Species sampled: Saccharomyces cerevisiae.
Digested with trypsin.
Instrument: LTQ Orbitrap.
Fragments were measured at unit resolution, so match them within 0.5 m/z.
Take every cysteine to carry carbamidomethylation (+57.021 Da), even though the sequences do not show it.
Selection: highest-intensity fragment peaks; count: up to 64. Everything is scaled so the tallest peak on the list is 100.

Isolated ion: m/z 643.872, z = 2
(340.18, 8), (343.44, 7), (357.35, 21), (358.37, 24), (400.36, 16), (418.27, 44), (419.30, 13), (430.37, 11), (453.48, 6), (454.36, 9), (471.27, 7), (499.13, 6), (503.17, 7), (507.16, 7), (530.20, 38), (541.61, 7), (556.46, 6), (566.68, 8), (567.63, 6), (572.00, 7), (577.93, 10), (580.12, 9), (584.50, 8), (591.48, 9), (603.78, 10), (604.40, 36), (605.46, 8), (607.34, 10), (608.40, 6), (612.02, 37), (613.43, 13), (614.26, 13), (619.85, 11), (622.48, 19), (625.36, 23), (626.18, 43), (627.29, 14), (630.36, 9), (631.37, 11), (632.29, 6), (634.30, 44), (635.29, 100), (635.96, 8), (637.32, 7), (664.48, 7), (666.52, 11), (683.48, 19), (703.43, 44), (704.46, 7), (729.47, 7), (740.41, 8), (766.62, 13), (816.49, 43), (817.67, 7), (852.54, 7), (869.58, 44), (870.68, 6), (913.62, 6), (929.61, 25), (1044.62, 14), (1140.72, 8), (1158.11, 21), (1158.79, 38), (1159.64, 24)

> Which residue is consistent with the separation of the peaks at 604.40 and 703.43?
The residue matching the gap of 99.03 is valine (V), residue mass 99.07.

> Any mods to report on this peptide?
No modification to report.

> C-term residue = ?
K, lysine.

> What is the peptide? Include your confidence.
KNDIIVSVPSSK (very strong)

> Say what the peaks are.
635.29  prec-H2O++
418.27  y(4)
703.43  y(7)
869.58  b(8)
816.49  y(8)
1158.79  y(11)
604.40  y(6)
929.61  y(9)
1159.64  y(11) isotope
358.37  b(3)
683.48  b(6)
1044.62  y(10)
419.30  y(4) isotope
666.52  b(6)-NH3
580.12  y(11)++
454.36  b(4)-NH3
584.50  b(5)
340.18  b(3)-H2O
605.46  y(6) isotope
471.27  b(4)
704.46  y(7) isotope
817.67  y(8) isotope
852.54  b(8)-NH3
556.46  a(5)
870.68  b(8) isotope

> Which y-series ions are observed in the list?
y4, y6, y7, y8, y9, y10 and y11.

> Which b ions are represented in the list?
b3, b4, b5, b6 and b8.